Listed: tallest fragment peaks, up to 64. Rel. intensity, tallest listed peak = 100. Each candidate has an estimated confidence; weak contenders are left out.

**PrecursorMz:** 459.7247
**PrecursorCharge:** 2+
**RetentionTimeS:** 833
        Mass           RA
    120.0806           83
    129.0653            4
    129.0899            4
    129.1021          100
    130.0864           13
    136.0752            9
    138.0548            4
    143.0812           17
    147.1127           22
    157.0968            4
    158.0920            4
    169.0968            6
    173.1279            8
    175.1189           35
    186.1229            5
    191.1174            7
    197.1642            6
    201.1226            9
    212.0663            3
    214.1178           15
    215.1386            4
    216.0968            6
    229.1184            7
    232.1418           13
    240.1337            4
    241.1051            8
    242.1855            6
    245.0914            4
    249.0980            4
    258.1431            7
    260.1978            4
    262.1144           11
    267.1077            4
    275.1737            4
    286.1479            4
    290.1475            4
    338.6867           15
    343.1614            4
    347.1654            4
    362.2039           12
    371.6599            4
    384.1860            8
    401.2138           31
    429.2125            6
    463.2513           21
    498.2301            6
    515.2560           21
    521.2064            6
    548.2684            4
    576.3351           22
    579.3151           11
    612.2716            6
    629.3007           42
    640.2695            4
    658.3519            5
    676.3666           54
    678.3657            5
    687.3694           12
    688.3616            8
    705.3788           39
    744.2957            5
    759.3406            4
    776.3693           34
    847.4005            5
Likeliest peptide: AAFNNPER (prob. 0.99)
Modifications: none
Chemical formula: C39H59N13O13
Calculated monoisotopic mass: 917.4355 Da
Backbone bonds with an ion: 6 of 7
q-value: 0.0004
Observed mass: 917.435 Da
Order taken from the database: P6-E7
Ions assigned: {"imm(F)": 120.0806, "y5": 629.3007, "y1": 175.1189, "y6": 776.3693, "y3": 401.2138, "y4": 515.2560, "b2": 143.0812, "y3-NH3": 384.1860, "y5-NH3": 612.2716, "y4-NH3": 498.2301, "y7": 847.4005, "y1-NH3": 158.0920, "y6-NH3": 759.3406, "y2-H2O": 286.1479, "b3": 290.1475}

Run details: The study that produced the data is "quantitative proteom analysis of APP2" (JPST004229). Organism: Arabidopsis thaliana. The sample was digested using trypsin. Fragment spectra were generated by HCD and measured on Orbitrap Exploris 480.